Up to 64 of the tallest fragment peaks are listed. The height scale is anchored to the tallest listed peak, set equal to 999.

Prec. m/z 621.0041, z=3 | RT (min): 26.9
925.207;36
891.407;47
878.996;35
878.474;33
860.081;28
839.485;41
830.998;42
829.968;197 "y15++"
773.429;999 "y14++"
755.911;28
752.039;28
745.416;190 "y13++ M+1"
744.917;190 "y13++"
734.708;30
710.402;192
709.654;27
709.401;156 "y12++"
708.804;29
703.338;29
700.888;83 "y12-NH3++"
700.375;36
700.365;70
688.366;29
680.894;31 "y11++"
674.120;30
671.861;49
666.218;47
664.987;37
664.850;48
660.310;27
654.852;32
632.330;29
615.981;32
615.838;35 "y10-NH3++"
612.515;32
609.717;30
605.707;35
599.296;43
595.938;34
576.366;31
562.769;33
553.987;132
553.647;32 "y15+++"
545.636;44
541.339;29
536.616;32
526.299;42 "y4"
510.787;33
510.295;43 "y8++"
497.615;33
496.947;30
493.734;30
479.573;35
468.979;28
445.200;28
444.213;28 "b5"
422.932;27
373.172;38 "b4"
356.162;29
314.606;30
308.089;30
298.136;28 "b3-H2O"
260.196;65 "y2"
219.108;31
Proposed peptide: DSLGAGIVEHLSRHELK (secure, 99%)
Error: +2.7 ppm; Explained intensity: 53%; Backbone bonds with an ion: 8 of 16; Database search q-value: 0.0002; Source protein: Excitatory amino acid transporter 1 (Slc1a3, P56564); Neutral mass: 1859.990 Da; Order not fixed by the main ion series: D1-S2, I7-E9, H10-R13, H14-E15, L16-K17

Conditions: Source organism: Mus musculus. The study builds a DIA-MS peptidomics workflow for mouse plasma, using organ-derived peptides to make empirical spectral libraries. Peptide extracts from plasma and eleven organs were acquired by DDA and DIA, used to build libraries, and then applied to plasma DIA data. No digest: the peptides were measured without adding a protease. The instrument in this experiment was timsTOF HT.